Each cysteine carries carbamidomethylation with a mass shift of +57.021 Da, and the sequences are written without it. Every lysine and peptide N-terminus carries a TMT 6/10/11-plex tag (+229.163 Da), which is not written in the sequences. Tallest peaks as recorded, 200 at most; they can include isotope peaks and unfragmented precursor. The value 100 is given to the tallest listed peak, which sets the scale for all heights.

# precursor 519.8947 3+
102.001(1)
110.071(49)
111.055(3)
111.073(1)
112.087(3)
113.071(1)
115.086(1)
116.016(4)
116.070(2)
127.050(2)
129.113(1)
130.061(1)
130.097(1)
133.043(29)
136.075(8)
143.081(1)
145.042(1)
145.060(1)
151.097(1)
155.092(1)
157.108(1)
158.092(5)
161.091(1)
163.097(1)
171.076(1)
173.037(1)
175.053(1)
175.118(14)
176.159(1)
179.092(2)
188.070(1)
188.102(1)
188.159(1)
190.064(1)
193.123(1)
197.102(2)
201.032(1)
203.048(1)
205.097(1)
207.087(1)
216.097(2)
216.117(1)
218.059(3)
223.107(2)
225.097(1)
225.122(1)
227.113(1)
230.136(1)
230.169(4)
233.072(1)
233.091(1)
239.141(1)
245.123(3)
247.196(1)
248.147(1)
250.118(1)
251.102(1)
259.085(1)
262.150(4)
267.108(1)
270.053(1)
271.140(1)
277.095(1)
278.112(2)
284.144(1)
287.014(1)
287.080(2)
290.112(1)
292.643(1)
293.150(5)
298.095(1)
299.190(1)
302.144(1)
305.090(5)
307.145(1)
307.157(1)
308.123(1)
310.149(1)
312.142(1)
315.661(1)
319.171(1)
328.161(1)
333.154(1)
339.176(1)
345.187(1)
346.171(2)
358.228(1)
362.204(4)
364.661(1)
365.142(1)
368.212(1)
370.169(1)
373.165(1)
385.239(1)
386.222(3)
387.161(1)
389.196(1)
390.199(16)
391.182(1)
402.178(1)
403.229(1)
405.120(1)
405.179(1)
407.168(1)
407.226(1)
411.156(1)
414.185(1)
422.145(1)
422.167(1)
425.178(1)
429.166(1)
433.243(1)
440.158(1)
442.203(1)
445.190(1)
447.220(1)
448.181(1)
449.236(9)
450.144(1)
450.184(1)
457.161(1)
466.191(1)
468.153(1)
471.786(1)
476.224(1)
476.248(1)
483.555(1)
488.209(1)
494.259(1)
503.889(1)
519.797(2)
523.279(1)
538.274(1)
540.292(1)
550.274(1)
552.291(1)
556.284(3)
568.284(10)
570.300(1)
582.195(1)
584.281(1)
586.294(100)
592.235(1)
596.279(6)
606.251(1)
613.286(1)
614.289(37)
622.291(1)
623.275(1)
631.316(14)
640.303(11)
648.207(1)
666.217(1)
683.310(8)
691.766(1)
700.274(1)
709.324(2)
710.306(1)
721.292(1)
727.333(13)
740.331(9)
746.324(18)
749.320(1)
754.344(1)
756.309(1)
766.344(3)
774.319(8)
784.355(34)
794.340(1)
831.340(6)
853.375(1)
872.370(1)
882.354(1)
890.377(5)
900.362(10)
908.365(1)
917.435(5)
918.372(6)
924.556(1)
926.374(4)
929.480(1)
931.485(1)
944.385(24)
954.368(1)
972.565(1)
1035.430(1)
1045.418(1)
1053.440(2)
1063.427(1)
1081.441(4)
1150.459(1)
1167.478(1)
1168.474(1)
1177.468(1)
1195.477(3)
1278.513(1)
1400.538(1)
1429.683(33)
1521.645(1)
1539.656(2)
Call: CSHCGSYNTSR
Conf.: almost certain
Alternative assignments: nothing close
Elemental formula: C58[13C]4H97N20[15N]O22S2
Matched intensity: 74%
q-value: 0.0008
Taxon: Nematostella vectensis
Residues whose order the peaks leave open: S2-H3
Fragment annotation: H immonium (110.071), H immonium iso1 (111.073), R-NH3 immonium (112.087), int(GS-H2O) (127.050), R immonium (129.113), C(cam) immonium (133.043), Y immonium (136.075), int(GS) (145.060), y_1-H2O (157.108), y_1-NH3 (158.092), y_1 (175.118), int(NT-CO) (188.102), int(CG-CO) (190.064), int(SH-CO) (197.102), int(SH-H2O) (207.087), int(NT) (216.097), int(CG) (218.059), int(SY-CO) (223.107), int(SH) (225.097), tag ion (230.169), int(SY-H2O) (233.091), y_2-NH3 (245.123), int(YN-CO) (250.118), int(SY) (251.102), y_2 (262.150), int(YN) (278.112), int(CGS-H2O) (287.080), int(GSY-H2O) (290.112), int(HC) (298.095), int(CGS) (305.090), int(GSY) (308.123), y_5-NH3 2+ (312.142), y_3-H2O (345.187), y_3-NH3 (346.171), a_1 (362.204), int(SYN) (365.142), b_1 (390.199), b_5-H2O 2+ (407.168), int(GSYN) (422.167), a_2 (449.236), int(SYNT) (466.191), int(CGSY) (468.153), a_3 (586.294), b_3-H2O (596.279), b_3 (614.289), y_5-H2O (622.291), y_5-NH3 (623.275), y_5 (640.303), y_6-H2O (709.324), y_6-NH3 (710.306), y_6 (727.333), a_4 (746.324), b_4-H2O (756.309), y_7-H2O (766.344), b_4 (774.319), y_7 (784.355), b_5 (831.340), a_6 (890.377), b_6-H2O (900.362), b_6 (918.372), y_8-H2O (926.374), y_8 (944.385), a_7 (1053.440), b_7-H2O (1063.427), b_7 (1081.441), y_10-H2O (1150.459), a_8 (1167.478), y_10 (1168.474), b_8-H2O (1177.468), b_8 (1195.477), b_9-H2O (1278.513)

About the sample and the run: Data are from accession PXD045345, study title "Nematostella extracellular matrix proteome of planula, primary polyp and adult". Taxon: Nematostella vectensis. Recorded for this sample: material: decellularized mesoglea (extracellular matrix). Protein digestion was performed with trypsin. Instrument = Q Exactive.